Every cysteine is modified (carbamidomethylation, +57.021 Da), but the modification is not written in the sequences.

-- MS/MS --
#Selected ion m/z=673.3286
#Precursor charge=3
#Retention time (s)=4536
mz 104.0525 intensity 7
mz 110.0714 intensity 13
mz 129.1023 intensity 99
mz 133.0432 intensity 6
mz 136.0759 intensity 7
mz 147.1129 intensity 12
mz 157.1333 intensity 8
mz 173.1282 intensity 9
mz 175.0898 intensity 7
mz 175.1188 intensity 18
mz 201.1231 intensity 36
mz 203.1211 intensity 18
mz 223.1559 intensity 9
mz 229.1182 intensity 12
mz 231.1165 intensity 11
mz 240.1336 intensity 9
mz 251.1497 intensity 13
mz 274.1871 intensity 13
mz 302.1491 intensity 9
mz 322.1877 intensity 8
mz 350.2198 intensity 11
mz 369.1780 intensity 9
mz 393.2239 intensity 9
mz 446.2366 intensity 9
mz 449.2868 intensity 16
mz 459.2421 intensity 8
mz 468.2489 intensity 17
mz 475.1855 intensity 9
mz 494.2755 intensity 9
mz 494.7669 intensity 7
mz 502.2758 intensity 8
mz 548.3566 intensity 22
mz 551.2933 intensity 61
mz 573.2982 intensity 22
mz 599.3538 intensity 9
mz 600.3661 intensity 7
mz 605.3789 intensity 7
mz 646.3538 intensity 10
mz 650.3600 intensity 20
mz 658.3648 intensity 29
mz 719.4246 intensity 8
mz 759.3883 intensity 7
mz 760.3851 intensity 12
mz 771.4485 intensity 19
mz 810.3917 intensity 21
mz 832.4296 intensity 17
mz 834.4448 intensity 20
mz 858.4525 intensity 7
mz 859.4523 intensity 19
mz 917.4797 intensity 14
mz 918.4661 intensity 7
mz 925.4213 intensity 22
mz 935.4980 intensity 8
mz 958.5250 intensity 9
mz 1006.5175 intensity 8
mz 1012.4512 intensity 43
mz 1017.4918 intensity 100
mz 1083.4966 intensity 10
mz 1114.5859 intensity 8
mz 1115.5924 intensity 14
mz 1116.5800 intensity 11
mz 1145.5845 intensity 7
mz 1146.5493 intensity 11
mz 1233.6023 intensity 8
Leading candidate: HIVVVGGGDTASDCVGTAFR
Assignment confidence: 99%
Could also be: n/a
Calculated mass: 2016.9687 Da
Precursor mass error: -2.4 ppm
Matched intensity: 39%
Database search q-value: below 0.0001
Precursor neutral mass: 2016.964 Da
Stretches of unproven order: H1-I2
Annotation: 110.07 imm. H, 133.04 imm. C(cam), 175.12 y(1), 223.16 a(2), 251.15 b(2), 322.19 y(2), 350.22 b(3), 393.22 y(3), 449.29 b(4), 459.24 b(10)-H2O^2, 468.25 b(10)^2, 494.28 y(4), 494.77 b(11)-H2O^2, 548.36 b(5), 551.29 y(5), 605.38 b(6), 650.36 y(6), 719.42 b(8), 810.39 y(7), 834.44 b(9), 917.48 b(10)-H2O, 925.42 y(8), 935.50 b(10), 1006.52 b(11), 1012.45 y(9), 1083.50 y(10)

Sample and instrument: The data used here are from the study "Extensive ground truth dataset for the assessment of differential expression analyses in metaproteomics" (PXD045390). The proteins underwent trypsin digestion. Instrument = Orbitrap Exploris 480; fragmentation = HCD.